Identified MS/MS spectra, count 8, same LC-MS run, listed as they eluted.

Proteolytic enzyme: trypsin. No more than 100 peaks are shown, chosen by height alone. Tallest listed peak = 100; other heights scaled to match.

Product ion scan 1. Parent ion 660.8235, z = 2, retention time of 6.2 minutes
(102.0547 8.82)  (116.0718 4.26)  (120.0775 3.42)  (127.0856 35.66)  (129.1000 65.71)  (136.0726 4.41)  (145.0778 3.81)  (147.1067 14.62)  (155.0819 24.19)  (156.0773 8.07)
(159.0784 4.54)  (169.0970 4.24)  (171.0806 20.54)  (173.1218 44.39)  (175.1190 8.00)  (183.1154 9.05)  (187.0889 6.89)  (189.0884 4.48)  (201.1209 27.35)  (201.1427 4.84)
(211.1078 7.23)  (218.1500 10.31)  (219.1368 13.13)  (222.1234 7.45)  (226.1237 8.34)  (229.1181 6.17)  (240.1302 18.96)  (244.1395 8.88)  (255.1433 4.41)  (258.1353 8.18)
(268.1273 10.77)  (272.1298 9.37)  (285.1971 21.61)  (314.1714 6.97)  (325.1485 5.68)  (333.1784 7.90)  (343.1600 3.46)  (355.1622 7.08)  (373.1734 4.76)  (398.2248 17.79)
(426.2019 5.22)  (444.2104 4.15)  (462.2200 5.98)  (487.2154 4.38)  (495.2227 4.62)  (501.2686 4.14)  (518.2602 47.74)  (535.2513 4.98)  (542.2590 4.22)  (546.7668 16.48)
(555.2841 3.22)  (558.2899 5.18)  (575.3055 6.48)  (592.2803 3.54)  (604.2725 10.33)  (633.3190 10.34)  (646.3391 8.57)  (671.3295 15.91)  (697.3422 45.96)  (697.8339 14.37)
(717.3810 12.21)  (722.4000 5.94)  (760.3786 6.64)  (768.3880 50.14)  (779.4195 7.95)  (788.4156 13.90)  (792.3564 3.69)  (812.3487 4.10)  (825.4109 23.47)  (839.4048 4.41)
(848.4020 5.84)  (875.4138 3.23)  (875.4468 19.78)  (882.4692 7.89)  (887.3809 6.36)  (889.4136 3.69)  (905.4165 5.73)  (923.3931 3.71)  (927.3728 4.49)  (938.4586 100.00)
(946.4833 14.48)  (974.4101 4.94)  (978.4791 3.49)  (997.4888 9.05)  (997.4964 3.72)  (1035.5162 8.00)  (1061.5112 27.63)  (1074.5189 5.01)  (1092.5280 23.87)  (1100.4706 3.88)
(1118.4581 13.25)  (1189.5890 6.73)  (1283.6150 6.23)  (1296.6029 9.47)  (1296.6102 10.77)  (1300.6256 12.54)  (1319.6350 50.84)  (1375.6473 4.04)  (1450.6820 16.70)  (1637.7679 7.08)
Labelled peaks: 1061.5112 is y11; 201.1209 is y2-NH3; 875.4468 is y9; 240.1302 is b2-H2O; 946.4833 is y10; 788.4156 is y8; 717.3810 is y7; 218.1500 is y2; 102.0547 is a1; 646.3391 is y6; 333.1784 is y3; 355.1622 is b3-H2O; 1189.5890 is y12; 575.3055 is y5; 462.2200 is y4; 426.2019 is b4-H2O; 373.1734 is b3; 542.2590 is b11-H2O++; 444.2104 is b4
Sequence: EKDASAAALEDAK isolated at M+2
How sure: 90%
Next best: none

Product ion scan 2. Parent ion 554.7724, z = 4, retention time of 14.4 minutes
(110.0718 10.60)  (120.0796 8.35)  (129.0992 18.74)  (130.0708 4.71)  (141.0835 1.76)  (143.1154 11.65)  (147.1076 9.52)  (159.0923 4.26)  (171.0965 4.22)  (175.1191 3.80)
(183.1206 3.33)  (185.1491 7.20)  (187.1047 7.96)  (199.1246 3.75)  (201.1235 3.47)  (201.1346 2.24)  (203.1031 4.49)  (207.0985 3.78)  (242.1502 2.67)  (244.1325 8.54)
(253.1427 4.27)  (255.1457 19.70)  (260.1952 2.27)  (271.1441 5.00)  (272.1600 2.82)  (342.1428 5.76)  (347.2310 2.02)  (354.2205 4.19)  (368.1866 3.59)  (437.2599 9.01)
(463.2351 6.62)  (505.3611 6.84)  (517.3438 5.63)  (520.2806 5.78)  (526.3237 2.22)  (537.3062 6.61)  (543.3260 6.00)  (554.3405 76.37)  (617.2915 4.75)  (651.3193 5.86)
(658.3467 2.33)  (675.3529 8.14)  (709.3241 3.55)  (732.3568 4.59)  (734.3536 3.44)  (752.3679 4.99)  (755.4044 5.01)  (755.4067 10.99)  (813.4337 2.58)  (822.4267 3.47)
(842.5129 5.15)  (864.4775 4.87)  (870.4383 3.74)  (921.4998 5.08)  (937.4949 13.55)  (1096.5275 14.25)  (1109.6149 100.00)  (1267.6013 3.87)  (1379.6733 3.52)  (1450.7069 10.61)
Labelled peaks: 1096.5275 is y10; 244.1325 is b2; 543.3260 is y5; 651.3193 is b5; 520.2806 is b4; 755.4044 is y7; 752.3679 is b6; 732.3568 is y14++; 1267.6013 is y12; 870.4383 is y8; 734.3536 is b6-H2O; 658.3467 is y6
Sequence: KDYIMTPVGNPEDPDGPNKK isolated at M+1
How sure: 99%
Next best: none

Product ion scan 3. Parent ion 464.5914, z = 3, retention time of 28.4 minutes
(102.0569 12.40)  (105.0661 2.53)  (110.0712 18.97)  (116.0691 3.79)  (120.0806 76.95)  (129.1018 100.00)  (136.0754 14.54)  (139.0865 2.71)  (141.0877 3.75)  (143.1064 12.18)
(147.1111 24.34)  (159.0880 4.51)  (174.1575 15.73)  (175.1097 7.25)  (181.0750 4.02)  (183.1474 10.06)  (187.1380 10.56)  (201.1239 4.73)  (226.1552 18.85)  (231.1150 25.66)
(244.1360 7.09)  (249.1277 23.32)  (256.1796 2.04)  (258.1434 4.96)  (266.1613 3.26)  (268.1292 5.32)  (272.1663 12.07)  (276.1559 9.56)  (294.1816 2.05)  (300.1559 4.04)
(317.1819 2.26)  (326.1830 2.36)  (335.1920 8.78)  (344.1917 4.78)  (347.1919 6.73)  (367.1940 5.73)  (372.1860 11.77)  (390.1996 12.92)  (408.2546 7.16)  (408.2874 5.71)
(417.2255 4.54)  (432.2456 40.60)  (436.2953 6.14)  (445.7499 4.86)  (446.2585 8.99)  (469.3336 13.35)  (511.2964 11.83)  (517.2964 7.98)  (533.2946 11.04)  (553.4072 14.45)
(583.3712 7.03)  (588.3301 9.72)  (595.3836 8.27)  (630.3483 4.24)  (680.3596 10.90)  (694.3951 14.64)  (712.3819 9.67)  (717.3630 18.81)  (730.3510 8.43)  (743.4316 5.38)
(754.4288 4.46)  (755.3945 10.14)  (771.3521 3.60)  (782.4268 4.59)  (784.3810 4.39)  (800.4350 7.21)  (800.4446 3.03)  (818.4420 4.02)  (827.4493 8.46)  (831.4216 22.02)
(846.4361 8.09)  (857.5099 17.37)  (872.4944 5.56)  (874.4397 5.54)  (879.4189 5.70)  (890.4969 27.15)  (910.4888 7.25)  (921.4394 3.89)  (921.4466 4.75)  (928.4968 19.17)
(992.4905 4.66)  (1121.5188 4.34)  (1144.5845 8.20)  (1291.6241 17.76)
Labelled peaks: 129.1018 is y1-H2O; 120.0806 is Imm-F; 432.2456 is y4; 890.4969 is y8; 147.1111 is y1; 249.1277 is a2; 694.3951 is b6-H2O; 102.0569 is a1; 533.2946 is y5; 680.3596 is y6; 335.1920 is y3; 1144.5845 is b10; 872.4944 is y8-H2O; 258.1434 is y5-H2O++; 445.7499 is y8++; 116.0691 is y2-NH3++; 317.1819 is y3-H2O
Sequence: EFPKPIFTPSTK
How sure: 99%
Next best: none

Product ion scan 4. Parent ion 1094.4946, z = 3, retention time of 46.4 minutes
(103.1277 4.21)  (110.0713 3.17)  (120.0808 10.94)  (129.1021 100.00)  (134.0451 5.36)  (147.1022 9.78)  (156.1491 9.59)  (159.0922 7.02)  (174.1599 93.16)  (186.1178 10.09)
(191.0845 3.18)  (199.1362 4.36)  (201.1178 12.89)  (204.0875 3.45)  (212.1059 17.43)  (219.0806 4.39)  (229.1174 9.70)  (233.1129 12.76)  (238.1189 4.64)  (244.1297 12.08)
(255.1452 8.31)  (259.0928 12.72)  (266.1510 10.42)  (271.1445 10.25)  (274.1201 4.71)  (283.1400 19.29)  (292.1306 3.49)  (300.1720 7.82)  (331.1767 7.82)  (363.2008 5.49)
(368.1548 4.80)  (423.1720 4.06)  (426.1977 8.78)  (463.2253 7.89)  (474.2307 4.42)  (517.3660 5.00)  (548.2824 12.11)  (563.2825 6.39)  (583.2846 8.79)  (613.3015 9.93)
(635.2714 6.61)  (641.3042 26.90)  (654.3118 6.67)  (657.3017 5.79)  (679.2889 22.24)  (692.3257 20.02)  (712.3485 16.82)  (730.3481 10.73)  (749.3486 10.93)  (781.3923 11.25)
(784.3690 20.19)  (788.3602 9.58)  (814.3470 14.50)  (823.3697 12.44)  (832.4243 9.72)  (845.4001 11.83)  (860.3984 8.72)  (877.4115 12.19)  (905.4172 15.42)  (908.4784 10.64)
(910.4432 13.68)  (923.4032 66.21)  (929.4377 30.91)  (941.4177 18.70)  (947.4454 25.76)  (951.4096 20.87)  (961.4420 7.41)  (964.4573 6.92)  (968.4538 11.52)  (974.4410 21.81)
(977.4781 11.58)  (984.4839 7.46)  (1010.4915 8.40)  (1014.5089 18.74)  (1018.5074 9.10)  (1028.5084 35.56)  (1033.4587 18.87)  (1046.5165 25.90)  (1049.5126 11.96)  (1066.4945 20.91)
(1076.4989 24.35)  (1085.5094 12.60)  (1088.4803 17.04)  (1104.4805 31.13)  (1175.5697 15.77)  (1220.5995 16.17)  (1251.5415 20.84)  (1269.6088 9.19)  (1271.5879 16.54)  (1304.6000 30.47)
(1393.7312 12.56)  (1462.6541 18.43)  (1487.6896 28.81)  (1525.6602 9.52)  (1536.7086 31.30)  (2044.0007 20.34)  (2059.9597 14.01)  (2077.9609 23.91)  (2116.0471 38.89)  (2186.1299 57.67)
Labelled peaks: 1536.7086 is y15; 1104.4805 is b12; 679.2889 is b7; 974.4410 is y9; 1033.4587 is b11; 1462.6541 is b16; 1088.4803 is parent-NH3+++; 1271.5879 is y12; 233.1129 is y2; 845.4001 is y8; 120.0808 is Imm-F; 788.3602 is y7; 134.0451 is y1; 423.1720 is b3
Sequence: MYQAGGAPEGAAPGGFPGGAPPAPEAEGPTVEEVD isolated at M+1
How sure: 90%
Next best: none

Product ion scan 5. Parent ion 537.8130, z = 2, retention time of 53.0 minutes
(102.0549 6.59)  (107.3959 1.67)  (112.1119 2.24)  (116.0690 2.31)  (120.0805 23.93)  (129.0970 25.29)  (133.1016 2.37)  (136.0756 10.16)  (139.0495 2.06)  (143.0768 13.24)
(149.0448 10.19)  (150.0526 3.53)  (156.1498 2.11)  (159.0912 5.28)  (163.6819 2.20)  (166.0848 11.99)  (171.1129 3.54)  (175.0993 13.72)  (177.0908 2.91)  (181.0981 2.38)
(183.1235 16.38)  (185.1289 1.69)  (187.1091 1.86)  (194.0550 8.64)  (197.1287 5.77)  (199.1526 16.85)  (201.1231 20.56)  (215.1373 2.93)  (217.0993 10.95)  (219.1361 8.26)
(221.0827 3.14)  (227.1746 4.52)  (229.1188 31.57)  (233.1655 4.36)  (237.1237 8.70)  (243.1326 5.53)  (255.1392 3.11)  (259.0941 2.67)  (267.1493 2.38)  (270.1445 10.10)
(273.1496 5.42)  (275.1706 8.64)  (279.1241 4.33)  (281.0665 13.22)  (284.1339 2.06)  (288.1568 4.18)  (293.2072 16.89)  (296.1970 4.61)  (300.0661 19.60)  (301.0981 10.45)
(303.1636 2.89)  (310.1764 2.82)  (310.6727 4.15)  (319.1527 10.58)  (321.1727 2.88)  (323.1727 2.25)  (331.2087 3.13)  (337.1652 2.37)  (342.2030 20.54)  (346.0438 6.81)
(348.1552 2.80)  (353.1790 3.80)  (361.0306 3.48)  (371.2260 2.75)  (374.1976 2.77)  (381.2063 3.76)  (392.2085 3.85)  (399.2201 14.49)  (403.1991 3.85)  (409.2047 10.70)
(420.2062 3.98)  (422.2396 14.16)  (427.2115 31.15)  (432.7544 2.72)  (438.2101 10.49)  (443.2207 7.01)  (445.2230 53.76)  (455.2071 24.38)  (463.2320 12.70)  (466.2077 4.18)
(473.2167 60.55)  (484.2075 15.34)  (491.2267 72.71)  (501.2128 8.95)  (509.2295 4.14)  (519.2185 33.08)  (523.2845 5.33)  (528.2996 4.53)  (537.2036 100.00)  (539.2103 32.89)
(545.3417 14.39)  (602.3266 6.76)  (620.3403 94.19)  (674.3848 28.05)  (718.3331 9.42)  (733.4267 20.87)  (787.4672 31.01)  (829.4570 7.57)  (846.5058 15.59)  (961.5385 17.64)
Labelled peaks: 620.3403 is y6; 229.1188 is b2; 120.0805 is Imm-F; 733.4267 is y7; 201.1231 is a2; 342.2030 is b3; 961.5385 is y9; 846.5058 is y8; 422.2396 is y4; 275.1706 is y3; 602.3266 is y6-H2O; 523.2845 is y5; 310.6727 is y6++; 403.1991 is internal PTFG
Sequence: LDLLPTFGAK
How sure: 99%
Next best: none

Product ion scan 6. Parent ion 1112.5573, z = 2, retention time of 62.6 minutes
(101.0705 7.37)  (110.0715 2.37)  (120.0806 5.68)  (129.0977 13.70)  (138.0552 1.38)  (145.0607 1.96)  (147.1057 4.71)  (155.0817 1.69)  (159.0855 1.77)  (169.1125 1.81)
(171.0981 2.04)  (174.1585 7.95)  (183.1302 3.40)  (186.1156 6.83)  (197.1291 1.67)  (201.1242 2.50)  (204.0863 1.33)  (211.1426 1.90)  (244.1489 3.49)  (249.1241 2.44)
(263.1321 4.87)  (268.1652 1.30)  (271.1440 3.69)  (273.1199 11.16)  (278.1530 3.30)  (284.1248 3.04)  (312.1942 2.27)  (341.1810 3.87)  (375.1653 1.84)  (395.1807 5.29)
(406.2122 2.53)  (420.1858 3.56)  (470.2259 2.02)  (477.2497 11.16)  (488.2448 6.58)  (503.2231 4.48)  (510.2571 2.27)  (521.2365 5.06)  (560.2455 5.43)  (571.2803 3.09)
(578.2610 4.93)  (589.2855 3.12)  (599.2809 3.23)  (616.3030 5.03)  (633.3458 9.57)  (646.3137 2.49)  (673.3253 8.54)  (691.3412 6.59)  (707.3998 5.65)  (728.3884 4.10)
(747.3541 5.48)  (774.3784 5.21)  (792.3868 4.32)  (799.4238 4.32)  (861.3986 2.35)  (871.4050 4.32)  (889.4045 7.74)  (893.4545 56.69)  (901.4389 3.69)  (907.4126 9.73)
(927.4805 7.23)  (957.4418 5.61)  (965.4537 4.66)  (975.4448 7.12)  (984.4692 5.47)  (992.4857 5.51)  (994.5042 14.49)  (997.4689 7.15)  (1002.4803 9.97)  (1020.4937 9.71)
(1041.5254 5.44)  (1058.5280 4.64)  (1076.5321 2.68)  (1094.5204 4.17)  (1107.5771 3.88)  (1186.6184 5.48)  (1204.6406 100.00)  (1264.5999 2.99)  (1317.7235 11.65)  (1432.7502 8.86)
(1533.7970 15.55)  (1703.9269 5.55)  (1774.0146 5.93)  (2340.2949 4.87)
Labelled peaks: 1204.6406 is y11; 893.4545 is y8; 1533.7970 is y14; 994.5042 is y9; 1317.7235 is y12; 273.1199 is b3; 477.2497 is y4; 1002.4803 is b10-H2O; 907.4126 is b9; 1020.4937 is b10; 633.3458 is y6; 1432.7502 is y13; 673.3253 is b7-H2O; 889.4045 is b9-H2O; 101.0705 is Imm-Q; 691.3412 is b7; 120.0806 is Imm-F; 1186.6184 is y11-H2O; 560.2455 is b6-H2O; 774.3784 is b8-H2O; 521.2365 is b5; 578.2610 is b6; 503.2231 is b5-H2O; 792.3868 is b8; 1107.5771 is y10; 420.1858 is b4; 278.1530 is y2; 406.2122 is y3; 249.1241 is internal FT; 312.1942 is internal PLT; 145.0607 is b2; 211.1426 is internal IP
Sequence: SGQFTGLTDIPLTPYGVAQMK
How sure: 90%
Next best: none

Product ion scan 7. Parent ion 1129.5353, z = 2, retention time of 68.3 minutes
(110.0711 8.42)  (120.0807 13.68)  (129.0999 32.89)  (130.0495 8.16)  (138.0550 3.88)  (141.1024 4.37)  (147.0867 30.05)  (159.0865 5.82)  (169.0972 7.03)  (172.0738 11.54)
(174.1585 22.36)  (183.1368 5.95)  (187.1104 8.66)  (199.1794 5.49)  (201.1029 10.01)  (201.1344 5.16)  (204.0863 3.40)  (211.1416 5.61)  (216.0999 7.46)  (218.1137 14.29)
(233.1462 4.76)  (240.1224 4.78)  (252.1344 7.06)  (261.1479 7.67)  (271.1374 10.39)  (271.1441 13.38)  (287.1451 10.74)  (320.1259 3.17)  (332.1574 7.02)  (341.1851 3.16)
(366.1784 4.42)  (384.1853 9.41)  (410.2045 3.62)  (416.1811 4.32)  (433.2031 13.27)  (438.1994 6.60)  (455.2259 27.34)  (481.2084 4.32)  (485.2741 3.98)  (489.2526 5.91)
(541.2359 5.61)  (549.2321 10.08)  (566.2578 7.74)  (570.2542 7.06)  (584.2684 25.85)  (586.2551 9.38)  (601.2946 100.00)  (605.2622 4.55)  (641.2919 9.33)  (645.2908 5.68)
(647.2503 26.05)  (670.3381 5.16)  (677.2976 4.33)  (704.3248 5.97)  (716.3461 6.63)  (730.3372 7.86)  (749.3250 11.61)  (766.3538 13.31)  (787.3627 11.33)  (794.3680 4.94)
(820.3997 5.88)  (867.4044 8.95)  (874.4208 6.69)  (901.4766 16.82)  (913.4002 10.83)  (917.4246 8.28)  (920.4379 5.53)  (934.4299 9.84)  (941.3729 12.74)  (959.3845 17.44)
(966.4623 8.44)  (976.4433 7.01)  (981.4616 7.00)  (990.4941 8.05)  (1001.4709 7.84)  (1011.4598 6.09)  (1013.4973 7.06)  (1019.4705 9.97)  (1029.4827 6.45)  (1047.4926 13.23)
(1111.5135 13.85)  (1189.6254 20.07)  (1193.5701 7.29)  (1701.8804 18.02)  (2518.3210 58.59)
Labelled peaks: 601.2946 is y6; 455.2259 is internal PATNA; 584.2684 is y6-NH3; 218.1137 is y2; 120.0807 is Imm-F; 766.3538 is b7; 433.2031 is y4; 1047.4926 is y10; 749.3250 is b7-NH3; 172.0738 is b2; 787.3627 is y8; 271.1374 is b3; 934.4299 is y9; 586.2551 is b6-NH3; 130.0495 is y1-NH3; 730.3372 is y7; 1193.5701 is b12-H2O; 332.1574 is y3; 1029.4827 is y10-H2O; 1011.4598 is b10; 489.2526 is b5; 416.1811 is y4-NH3
Sequence: GNVFANYSTGSILFGEPATNAQ
How sure: 99%
Next best: none

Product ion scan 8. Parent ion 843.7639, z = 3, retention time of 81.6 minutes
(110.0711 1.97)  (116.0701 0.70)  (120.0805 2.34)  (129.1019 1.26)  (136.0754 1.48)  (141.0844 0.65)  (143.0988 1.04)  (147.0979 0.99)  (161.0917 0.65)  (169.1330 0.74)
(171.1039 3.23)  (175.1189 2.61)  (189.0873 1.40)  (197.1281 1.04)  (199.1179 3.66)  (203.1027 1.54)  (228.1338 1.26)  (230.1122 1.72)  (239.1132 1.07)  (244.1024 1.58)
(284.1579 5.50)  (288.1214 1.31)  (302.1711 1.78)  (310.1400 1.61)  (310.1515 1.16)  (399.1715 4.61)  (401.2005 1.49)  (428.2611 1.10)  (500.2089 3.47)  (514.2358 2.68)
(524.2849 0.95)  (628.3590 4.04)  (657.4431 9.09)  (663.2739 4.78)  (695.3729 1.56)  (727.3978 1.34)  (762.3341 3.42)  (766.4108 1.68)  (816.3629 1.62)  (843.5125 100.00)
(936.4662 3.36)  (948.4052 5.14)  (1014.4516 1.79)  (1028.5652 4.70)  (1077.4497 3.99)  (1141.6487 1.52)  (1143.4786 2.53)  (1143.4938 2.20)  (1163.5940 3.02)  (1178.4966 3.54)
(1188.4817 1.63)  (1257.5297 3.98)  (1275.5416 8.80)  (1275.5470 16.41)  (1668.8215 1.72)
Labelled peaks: 1275.5470 is y11; 284.1579 is b3-H2O; 948.4052 is y8; 663.2739 is y5; 1028.5652 is b10; 628.3590 is b6; 1077.4497 is y9; 1257.5297 is y11-H2O; 1178.4966 is y10; 500.2089 is y4; 762.3341 is y6; 110.0711 is Imm-H; 302.1711 is b3; 1141.6487 is b11; 401.2005 is internal LTGE; 136.0754 is Imm-Y; 189.0873 is b2; 288.1214 is internal TGE; 228.1338 is internal IN; 239.1132 is internal TH; 161.0917 is a2
Sequence: STLINVLTGELLPTEGEVYTHEN
How sure: 99%
Next best: none